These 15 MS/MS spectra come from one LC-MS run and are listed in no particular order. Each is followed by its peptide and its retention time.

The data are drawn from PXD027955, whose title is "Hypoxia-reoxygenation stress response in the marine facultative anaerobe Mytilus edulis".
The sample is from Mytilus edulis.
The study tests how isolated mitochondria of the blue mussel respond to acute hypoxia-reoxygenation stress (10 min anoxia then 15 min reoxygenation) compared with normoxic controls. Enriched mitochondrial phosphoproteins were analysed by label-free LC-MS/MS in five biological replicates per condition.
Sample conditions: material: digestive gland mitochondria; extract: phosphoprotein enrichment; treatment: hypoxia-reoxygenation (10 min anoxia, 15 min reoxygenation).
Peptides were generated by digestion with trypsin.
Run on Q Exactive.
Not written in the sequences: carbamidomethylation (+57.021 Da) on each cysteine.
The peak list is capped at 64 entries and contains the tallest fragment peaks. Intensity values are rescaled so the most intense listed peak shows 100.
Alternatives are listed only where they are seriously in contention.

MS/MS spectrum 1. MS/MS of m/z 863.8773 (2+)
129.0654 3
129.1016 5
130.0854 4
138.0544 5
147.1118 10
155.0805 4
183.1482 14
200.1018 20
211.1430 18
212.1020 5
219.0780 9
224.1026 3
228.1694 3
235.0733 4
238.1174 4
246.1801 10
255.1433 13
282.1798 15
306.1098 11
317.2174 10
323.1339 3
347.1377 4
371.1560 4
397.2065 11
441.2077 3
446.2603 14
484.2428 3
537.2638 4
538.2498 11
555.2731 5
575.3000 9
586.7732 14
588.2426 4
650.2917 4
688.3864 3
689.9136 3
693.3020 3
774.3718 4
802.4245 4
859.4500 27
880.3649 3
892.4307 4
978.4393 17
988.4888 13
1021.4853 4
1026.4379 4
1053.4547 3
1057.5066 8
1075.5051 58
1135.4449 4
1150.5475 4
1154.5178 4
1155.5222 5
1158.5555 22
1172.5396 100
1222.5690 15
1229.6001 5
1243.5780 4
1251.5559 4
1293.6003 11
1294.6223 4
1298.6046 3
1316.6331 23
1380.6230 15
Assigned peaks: 129.0654 b2, 129.1016 y1-H2O, 130.0854 y1-NH3, 147.1118 y1, 200.1018 b3, 228.1694 y2-H2O, 246.1801 y2, 306.1098 internal AM(+15.99)S, 317.2174 y3, 347.1377 b4, 441.2077 b6-CH4SO, 446.2603 y4, 575.3000 y5, 588.2426 b7-CH4SO, 688.3864 y6, 802.4245 y7, 859.4500 y8, 988.4888 y9, 1057.5066 y10-H2O, 1135.4449 b12-NH3, 1158.5555 y11-CH4SO, 1222.5690 y11, 1229.6001 y12-CH4SO, 1293.6003 y12, 1316.6331 y13-CH4SO, 1380.6230 y13
Top hit: GAAM(+15.99)SAM(+15.99)SEGNLEEAVK, probability 90%
RT: 50.2 min

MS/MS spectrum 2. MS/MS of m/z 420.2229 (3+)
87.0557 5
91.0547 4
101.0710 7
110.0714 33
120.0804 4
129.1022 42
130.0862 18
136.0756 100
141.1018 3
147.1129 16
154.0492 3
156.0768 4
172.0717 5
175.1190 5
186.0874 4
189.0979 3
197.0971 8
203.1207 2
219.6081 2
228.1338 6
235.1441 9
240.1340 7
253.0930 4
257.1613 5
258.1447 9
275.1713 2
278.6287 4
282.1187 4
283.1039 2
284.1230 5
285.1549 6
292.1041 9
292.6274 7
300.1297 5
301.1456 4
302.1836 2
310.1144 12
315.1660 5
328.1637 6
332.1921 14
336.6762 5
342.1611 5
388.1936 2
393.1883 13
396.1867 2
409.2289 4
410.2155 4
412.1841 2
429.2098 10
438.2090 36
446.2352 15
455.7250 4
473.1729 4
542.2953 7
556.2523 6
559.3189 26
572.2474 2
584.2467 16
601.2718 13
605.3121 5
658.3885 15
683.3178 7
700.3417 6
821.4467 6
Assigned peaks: 87.0557 imm. N, 101.0710 imm. Q, 110.0714 imm. H, 129.1022 y1-H2O, 130.0862 y1-NH3, 136.0756 imm. Y, 147.1129 y1, 172.0717 internal NG, 186.0874 internal GQ, 219.6081 b4++, 228.1338 internal LN, 253.0930 internal DH, 257.1613 y2-H2O, 258.1447 y2-NH3, 275.1713 y2, 284.1230 b3-NH3, 285.1549 internal LNG, 292.6274 b5-NH3++, 300.1297 internal NGQ, 310.1144 internal GDH, 315.1660 y3-NH3, 332.1921 y3, 342.1611 b6-NH3++, 410.2155 a4, 429.2098 y4-NH3, 438.2090 b4, 446.2352 y4, 455.7250 b8-NH3++, 542.2953 y5-NH3, 559.3189 y5, 584.2467 b5-NH3, 601.2718 b5, 658.3885 y6, 683.3178 b6-NH3, 700.3417 b6, 821.4467 y7
Top hit: KGDHYVLNGQK, probability 99%
RT: 13.2 min

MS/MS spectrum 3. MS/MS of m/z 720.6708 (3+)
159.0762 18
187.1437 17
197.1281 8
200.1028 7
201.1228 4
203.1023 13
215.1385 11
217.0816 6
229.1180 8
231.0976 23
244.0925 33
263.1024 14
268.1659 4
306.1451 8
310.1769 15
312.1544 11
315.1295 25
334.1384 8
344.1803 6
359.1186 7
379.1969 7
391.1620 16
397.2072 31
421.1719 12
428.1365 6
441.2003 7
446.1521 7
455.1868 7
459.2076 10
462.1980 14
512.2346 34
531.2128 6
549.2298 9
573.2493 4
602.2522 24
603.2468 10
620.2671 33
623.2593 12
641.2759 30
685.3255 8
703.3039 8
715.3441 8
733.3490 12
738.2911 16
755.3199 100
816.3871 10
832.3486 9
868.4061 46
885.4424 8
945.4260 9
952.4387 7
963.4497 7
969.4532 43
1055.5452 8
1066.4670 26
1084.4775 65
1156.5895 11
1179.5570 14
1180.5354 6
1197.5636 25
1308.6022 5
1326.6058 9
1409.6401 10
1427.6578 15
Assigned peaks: 159.0762 b2, 187.1437 internal IT-CO, 197.1281 internal IT-H2O, 200.1028 internal QA, 201.1228 internal LD-CO, 203.1023 internal TE-CO, 215.1385 internal IT, 217.0816 internal DT, 229.1180 internal LD, 231.0976 internal TE, 244.0925 internal DQ, 263.1024 internal FD, 306.1451 b3, 310.1769 y2, 315.1295 internal DQA, 334.1384 internal AFD, 344.1803 internal ITE, 359.1186 internal NED, 379.1969 y3-H2O, 391.1620 internal FDQ, 397.2072 y3, 421.1719 b4, 446.1521 internal NEDS, 459.2076 internal TELD, 462.1980 internal AFDQ, 512.2346 y4, 549.2298 b5, 602.2522 b6-H2O, 603.2468 b6-NH3, 620.2671 b6, 641.2759 y5, 715.3441 b7-H2O, 733.3490 b7, 738.2911 y6-NH3, 755.3199 y6, 816.3871 b8-H2O, 868.4061 y7, 945.4260 b9-H2O, 963.4497 b9, 969.4532 y8, 1066.4670 y9-H2O, 1084.4775 y9, 1179.5570 y10-H2O, 1180.5354 y10-NH3, 1197.5636 y10, 1308.6022 y11-H2O, 1326.6058 y11, 1409.6401 y12-H2O, 1427.6578 y12
Top hit: SAFDQAITELDTLNEDSYK, probability 99%
RT: 143.4 min

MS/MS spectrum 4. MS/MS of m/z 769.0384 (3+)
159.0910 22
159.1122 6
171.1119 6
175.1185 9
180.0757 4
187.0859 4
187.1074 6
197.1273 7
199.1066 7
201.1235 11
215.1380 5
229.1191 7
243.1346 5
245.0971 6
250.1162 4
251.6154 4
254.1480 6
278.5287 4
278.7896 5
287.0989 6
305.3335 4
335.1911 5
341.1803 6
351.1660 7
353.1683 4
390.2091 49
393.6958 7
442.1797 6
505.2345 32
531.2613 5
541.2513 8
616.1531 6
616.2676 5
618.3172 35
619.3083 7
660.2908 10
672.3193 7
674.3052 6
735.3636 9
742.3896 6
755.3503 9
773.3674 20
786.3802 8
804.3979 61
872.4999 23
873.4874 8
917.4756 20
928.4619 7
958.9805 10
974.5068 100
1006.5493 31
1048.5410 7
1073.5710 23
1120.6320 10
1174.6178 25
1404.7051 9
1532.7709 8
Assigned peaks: 159.0910 imm. W, 171.1119 b2, 175.1185 y1, 199.1066 internal PT, 201.1235 internal TV, 229.1191 internal ID, 254.1480 b3-H2O, 390.2091 y4, 393.6958 y7-H2O++, 505.2345 y5, 618.3172 y6, 660.2908 b7, 755.3503 b8-H2O, 773.3674 b8, 786.3802 y7-H2O, 804.3979 y7, 917.4756 y8, 974.5068 y9, 1073.5710 y10, 1174.6178 y11, 1532.7709 y14
Top hit: VATEDSGIPTCTVGLWIDAGSR, probability 90%
RT: 122.6 min

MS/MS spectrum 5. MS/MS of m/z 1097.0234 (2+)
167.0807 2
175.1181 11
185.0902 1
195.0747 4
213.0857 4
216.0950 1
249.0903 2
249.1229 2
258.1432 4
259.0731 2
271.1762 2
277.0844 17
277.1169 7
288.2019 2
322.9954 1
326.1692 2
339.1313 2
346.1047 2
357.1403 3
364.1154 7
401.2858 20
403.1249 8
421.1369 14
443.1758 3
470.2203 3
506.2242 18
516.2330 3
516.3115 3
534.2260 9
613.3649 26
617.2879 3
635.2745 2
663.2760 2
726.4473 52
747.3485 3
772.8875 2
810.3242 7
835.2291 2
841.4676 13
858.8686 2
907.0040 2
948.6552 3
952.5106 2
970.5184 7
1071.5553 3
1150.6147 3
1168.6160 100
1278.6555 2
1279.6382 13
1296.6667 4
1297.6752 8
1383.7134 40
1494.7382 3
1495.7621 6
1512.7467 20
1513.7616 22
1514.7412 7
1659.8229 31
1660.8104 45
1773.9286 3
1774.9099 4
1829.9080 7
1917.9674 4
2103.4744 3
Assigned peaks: 175.1181 y1, 213.0857 b2-CH4SO, 216.0950 internal SQ, 249.0903 a2, 249.1229 internal FE-CO, 258.1432 internal SGI, 259.0731 b2-H2O, 271.1762 y2-NH3, 277.0844 b2, 277.1169 internal FE, 288.2019 y2, 326.1692 internal DLP, 346.1047 b3-H2O, 357.1403 b4-CH4SO, 364.1154 b3, 401.2858 y3, 403.1249 b4-H2O, 421.1369 b4, 443.1758 internal PTED, 470.2203 b5-CH4SO, 506.2242 a5, 516.3115 y4, 534.2260 b5, 613.3649 y5, 617.2879 b6-CH4SO, 663.2760 b6-H2O, 726.4473 y6, 810.3242 b7, 841.4676 y7, 952.5106 y8-H2O, 970.5184 y8, 1071.5553 y9, 1150.6147 y10-H2O, 1168.6160 y10, 1278.6555 y11-H2O, 1279.6382 y11-NH3, 1296.6667 y11, 1383.7134 y12, 1494.7382 y13-H2O, 1512.7467 y13, 1513.7616 y13 13C, 1659.8229 y14, 1829.9080 y16
Top hit: M(+15.99)ESGIFESQPTEDLPDIIR, probability 99%
RT: 120.2 min

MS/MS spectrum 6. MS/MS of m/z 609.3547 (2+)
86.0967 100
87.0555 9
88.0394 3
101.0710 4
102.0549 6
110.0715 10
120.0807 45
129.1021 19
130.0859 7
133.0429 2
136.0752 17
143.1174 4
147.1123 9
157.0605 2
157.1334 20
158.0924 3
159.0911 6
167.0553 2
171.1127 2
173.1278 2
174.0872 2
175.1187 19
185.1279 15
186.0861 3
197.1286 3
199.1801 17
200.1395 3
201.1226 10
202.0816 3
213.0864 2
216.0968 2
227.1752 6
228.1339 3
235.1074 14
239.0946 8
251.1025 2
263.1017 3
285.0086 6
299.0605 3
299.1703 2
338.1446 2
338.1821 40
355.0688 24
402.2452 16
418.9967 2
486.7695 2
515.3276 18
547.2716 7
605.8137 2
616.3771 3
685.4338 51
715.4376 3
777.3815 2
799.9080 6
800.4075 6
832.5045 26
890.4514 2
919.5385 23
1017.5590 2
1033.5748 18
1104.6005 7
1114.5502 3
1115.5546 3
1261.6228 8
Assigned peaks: 86.0967 imm. L/I, 87.0555 imm. N, 120.0807 imm. F, 143.1174 internal GL-CO, 157.1334 a2, 158.0924 y1-NH3, 171.1127 internal GL, 174.0872 internal NS-CO, 175.1187 y1, 185.1279 b2, 186.0861 internal AN, 199.1801 internal LL-CO, 202.0816 internal NS, 227.1752 internal LL, 228.1339 internal GVA, 235.1074 internal SF, 299.1703 b3, 402.2452 y4, 515.3276 y5, 685.4338 y7, 832.5045 y8, 919.5385 y9, 1033.5748 y10
Top hit: LANSFGLLGVAR, probability 99%
RT: 94.4 min

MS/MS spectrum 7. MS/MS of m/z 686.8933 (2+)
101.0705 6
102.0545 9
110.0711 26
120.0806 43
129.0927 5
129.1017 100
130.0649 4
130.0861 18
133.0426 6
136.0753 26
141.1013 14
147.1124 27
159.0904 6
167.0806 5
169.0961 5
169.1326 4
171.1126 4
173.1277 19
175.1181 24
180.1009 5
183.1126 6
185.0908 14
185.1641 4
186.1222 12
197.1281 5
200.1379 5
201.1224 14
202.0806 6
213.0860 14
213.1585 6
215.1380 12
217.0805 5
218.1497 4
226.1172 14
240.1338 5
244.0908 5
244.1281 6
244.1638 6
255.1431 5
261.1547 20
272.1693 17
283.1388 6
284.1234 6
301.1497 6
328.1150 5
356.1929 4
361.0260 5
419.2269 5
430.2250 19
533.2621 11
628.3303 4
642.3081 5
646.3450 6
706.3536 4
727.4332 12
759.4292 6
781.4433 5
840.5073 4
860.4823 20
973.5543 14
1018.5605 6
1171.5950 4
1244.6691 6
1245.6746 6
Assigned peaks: 129.1017 y1-H2O, 130.0861 y1-NH3, 147.1124 y1, 169.0961 b2-NH3, 186.1222 b2, 244.1281 y2-NH3, 261.1547 y2, 283.1388 b3-H2O, 284.1234 b3-NH3, 301.1497 b3, 419.2269 y4, 533.2621 y5, 628.3303 y6-H2O, 646.3450 y6, 727.4332 b7, 759.4292 y7, 840.5073 b8, 860.4823 y8, 973.5543 y9, 1244.6691 y12, 1245.6746 y12 13C
Top hit: KGDVLTLLNSANK, probability 99%
RT: 78.4 min

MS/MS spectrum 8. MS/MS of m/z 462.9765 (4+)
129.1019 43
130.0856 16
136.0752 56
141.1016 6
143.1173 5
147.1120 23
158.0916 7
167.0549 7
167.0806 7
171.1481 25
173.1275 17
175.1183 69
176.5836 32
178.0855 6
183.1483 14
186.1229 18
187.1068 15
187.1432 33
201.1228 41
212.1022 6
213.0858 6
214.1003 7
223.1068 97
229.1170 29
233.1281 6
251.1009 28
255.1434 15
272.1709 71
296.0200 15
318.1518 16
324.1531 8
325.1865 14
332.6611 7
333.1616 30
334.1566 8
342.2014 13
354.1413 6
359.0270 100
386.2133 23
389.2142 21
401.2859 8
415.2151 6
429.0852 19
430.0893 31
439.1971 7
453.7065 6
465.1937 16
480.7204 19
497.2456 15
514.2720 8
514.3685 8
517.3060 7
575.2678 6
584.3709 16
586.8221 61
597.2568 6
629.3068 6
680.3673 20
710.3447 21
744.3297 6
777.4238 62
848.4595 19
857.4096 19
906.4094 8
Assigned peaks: 136.0752 imm. Y, 158.0916 y1-NH3, 175.1183 y1, 223.1068 a2, 251.1009 b2, 255.1434 y2-NH3, 272.1709 y2, 354.1413 internal THD, 386.2133 y3, 480.7204 b8++, 497.2456 y4-NH3, 514.2720 y4
Top hit: SYLDKTHDFIDQNPR, probability 99%
RT: 73.1 min

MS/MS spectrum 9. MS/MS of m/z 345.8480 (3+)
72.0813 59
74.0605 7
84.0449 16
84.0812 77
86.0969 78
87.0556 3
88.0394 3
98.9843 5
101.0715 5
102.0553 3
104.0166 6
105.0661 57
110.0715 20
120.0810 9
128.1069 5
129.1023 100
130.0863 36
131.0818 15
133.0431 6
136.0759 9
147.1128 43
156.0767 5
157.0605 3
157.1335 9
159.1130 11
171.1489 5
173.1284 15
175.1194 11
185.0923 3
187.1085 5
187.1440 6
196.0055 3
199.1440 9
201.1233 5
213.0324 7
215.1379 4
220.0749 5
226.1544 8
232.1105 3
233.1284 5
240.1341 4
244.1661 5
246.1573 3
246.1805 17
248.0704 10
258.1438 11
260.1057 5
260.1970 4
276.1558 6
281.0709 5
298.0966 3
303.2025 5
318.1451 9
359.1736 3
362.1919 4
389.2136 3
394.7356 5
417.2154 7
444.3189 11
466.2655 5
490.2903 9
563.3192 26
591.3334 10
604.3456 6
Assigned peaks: 72.0813 imm. V, 74.0605 y1++, 84.0812 imm. K-NH3, 129.1023 y1-H2O, 130.0863 y1-NH3, 133.0431 imm. C(cam), 136.0759 imm. Y, 147.1128 y1, 220.0749 a2, 246.1805 y2, 248.0704 b2, 303.2025 y3, 318.1451 internal PYG, 394.7356 y7++, 417.2154 internal PYGV, 466.2655 y4, 563.3192 y5
Top hit: SCPKPYGVK, probability 99%
RT: 13.8 min

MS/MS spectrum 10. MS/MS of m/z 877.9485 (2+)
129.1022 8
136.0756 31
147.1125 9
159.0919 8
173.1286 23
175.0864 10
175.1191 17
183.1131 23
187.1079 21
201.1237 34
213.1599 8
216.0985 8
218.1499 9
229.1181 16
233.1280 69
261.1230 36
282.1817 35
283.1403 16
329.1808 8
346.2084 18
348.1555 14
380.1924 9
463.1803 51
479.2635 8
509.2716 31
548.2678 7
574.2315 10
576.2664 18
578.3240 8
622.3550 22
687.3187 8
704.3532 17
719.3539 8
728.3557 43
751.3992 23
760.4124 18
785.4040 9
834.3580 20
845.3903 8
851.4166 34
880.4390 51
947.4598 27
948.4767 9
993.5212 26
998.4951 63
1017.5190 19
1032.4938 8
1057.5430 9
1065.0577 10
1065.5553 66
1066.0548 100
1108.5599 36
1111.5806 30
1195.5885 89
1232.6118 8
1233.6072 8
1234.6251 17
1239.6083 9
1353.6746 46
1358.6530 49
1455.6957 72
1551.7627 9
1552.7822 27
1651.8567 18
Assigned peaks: 129.1022 y1-H2O, 136.0756 imm. Y, 147.1125 y1, 187.1079 b2, 201.1237 y2-NH3, 218.1499 y2, 282.1817 b3-H2O, 329.1808 y3-NH3, 346.2084 y3, 348.1555 internal PYS, 463.1803 internal PYSD, 509.2716 y4, 576.2664 internal PYSDI, 622.3550 y5, 719.3539 y12-H2O++, 728.3557 y12++, 751.3992 y6, 880.4390 y7, 993.5212 y8, 1108.5599 y9, 1195.5885 y10, 1358.6530 y11, 1455.6957 y12, 1551.7627 y13-NH3
Top hit: VSLPYSDIEELYQAK, probability 99%
Apparently also in the isolation window: SGASVNQLFFLSEEAR [z=2] - 175.1191 y1, 216.0985 b3, 704.3532 y6, 998.4951 y8, 1111.5806 y9, 1353.6746 y11
RT: 115.7 min

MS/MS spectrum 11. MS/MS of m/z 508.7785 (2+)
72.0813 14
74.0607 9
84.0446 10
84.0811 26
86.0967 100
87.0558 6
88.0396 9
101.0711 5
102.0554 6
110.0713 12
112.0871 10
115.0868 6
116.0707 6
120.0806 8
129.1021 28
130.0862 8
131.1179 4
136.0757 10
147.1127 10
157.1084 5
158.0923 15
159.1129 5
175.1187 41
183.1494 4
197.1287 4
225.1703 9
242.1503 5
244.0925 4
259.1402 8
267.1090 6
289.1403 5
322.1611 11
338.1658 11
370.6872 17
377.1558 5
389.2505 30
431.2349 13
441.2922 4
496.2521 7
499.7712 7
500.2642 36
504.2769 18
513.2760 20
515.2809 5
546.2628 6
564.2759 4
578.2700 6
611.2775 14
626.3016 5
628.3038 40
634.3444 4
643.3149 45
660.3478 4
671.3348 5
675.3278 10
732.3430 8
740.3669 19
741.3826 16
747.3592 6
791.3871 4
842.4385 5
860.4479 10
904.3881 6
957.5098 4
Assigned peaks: 74.0607 imm. T, 84.0446 imm. Q-NH3, 86.0967 imm. L/I, 88.0396 imm. D, 101.0711 imm. Q, 112.0871 imm. R-NH3, 157.1084 y1-H2O, 158.0923 y1-NH3, 175.1187 y1, 242.1503 internal LQ, 244.0925 internal QD, 259.1402 y2-NH3, 389.2505 y3, 496.2521 b4-NH3, 499.7712 prec-H2O++, 500.2642 prec-NH3++, 504.2769 y4, 513.2760 b4, 611.2775 b5-NH3, 628.3038 b5, 741.3826 b6, 747.3592 y6, 842.4385 b7, 860.4479 y7
Top hit: RLQDDLTR, probability 99%
RT: 34.8 min

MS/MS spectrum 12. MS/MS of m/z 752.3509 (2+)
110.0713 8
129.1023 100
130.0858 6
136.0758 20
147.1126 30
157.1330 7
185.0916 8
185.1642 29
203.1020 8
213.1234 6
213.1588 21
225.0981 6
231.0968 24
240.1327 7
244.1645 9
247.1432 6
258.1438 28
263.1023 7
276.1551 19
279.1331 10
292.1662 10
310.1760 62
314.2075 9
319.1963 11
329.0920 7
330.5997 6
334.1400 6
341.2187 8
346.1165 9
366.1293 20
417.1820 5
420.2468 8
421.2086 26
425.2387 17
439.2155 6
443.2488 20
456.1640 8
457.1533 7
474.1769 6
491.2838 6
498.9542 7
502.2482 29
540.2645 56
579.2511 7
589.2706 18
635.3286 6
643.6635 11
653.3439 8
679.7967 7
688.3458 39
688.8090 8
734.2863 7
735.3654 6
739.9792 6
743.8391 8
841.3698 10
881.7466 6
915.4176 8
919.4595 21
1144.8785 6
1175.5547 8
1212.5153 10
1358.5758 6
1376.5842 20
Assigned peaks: 110.0713 imm. H, 129.1023 y1-H2O, 130.0858 y1-NH3, 136.0758 imm. Y, 147.1126 y1, 258.1438 y2-H2O, 276.1551 y2, 292.1662 b2, 421.2086 b3, 502.2482 y4, 679.7967 y11-NH3++, 743.8391 prec-NH3++, 841.3698 y7, 915.4176 b7, 1358.5758 y11-NH3
Top hit: KYEEIDHSPEEK, probability 99%
RT: 24.9 min

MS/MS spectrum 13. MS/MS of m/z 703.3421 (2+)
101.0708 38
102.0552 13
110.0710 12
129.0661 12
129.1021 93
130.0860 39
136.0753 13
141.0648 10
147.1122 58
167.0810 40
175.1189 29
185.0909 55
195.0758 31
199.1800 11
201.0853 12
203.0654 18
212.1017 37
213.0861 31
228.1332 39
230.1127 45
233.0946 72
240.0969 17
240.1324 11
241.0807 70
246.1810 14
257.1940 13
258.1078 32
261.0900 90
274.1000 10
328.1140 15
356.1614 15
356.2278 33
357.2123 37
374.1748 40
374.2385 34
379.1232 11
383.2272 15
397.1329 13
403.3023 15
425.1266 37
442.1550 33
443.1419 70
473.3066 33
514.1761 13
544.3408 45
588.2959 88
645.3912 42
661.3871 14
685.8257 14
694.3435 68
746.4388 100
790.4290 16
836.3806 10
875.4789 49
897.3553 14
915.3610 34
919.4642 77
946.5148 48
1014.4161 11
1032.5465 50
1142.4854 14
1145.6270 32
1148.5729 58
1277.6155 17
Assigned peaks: 101.0708 a1, 102.0552 imm. E, 129.1021 y1-H2O, 130.0860 y1-NH3, 147.1122 y1, 201.0853 internal AE, 203.0654 internal SD, 228.1332 internal VQ, 230.1127 a2, 240.0969 b2-H2O, 241.0807 b2-NH3, 246.1810 y2, 258.1078 b2, 274.1000 internal SDA, 328.1140 b3-NH3, 356.2278 y3-H2O, 357.2123 y3-NH3, 374.2385 y3, 442.1550 b4-H2O, 443.1419 b4-NH3, 473.3066 y4, 514.1761 b5-NH3, 544.3408 y5, 645.3912 y6, 746.4388 y7, 875.4789 y8, 915.3610 b9-H2O, 946.5148 y9, 1142.4854 b11-H2O, 1148.5729 y11, 1277.6155 y12
Top hit: QESDAETTAVQVK, probability 99%
Apparently also in the isolation window: EMLIEEEEKKK [z=2] - 261.0900 b2, 374.1748 b3, 403.3023 y3, 661.3871 y5, 790.4290 y6, 919.4642 y7, 1032.5465 y8
RT: 37.7 min

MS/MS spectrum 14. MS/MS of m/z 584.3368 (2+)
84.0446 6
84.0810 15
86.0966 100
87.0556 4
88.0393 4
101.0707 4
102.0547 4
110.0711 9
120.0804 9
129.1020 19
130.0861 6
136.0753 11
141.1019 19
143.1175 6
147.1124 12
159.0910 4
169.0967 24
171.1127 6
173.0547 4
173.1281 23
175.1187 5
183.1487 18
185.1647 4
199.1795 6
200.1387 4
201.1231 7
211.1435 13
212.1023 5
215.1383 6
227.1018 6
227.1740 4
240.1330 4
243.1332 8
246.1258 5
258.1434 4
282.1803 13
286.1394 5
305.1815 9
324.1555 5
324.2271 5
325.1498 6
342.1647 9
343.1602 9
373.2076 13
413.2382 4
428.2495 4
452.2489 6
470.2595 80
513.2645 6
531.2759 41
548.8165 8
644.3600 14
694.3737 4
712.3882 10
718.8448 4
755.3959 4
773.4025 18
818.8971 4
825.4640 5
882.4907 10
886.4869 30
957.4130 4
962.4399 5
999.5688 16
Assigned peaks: 84.0446 imm. E-H2O, 84.0810 imm. K-NH3, 86.0966 imm. L/I, 102.0547 imm. E, 129.1020 y1-H2O, 130.0861 y1-NH3, 141.1019 a2, 147.1124 y1, 169.0967 b2, 183.1487 internal PL-CO, 199.1795 internal LL-CO, 211.1435 internal PL, 215.1383 internal LE-CO, 227.1018 internal PE, 227.1740 internal LL, 243.1332 internal LE, 282.1803 b3, 305.1815 y3, 324.2271 internal PLL, 513.2645 y5-H2O, 531.2759 y5, 548.8165 y10++, 644.3600 y6, 755.3959 y7-H2O, 773.4025 y7, 886.4869 y8, 999.5688 y9
Top hit: APLLELPEGTK, probability 99%
RT: 82.8 min

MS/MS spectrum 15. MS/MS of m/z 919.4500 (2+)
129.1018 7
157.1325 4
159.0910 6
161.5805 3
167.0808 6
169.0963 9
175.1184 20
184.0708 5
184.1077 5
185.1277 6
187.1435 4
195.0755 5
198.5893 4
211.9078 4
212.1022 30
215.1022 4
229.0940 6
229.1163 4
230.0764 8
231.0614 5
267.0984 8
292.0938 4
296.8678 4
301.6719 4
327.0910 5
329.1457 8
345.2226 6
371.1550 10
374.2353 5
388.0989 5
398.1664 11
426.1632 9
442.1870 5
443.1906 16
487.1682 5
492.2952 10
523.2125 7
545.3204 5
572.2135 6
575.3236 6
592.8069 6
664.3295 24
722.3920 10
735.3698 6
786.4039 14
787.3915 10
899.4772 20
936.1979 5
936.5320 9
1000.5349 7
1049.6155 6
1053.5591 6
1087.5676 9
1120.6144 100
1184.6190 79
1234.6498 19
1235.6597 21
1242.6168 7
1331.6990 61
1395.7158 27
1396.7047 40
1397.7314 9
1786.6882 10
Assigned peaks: 175.1184 y1, 215.1022 b2, 329.1457 b3, 345.2226 y3, 426.1632 b4-NH3, 443.1906 b4, 492.2952 y4, 523.2125 b5-NH3, 592.8069 y10++, 786.4039 y6, 899.4772 y7, 936.5320 y8-CH4SO, 1000.5349 y8, 1087.5676 y9, 1120.6144 y10-CH4SO, 1184.6190 y10, 1395.7158 y12
Top hit: VDNNPNPSTLFM(+15.99)FAVR, probability 99%
RT: 119.5 min